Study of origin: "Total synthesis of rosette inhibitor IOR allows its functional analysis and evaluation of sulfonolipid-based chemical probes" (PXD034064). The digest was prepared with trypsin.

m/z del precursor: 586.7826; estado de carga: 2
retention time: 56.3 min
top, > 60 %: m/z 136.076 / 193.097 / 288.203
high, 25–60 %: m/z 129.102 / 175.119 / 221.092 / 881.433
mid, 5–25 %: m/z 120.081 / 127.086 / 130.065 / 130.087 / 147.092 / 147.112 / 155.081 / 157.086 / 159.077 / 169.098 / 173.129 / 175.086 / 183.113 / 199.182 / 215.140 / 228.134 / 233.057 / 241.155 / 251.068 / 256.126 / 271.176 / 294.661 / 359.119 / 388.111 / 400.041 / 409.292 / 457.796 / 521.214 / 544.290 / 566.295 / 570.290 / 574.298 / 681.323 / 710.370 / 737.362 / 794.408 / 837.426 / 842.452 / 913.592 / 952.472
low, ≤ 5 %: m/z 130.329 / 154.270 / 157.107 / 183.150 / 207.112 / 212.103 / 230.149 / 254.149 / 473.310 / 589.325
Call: GYASLDYDLR, 0.99
PTMs: none
Theoretical neutral mass: 1171.5510 Da
Backbone bonds with an ion: 7 of 9
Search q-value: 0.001
Protein: Elongation factor 4 (lepA, A0A918UX65)
Neutral mass: 1171.551 Da
Interpreted peaks: 175.119 (y1) | 288.203 (y2) | 566.295 (y4) | 681.323 (y5) | 794.408 (y6) | 881.433 (y7) | 952.472 (y8) | 221.092 (b2) | 157.107 (y1-H2O) | 271.176 (y2-NH3) | 193.097 (a2) | 159.077 (int AS) | 136.076 (imm. Y)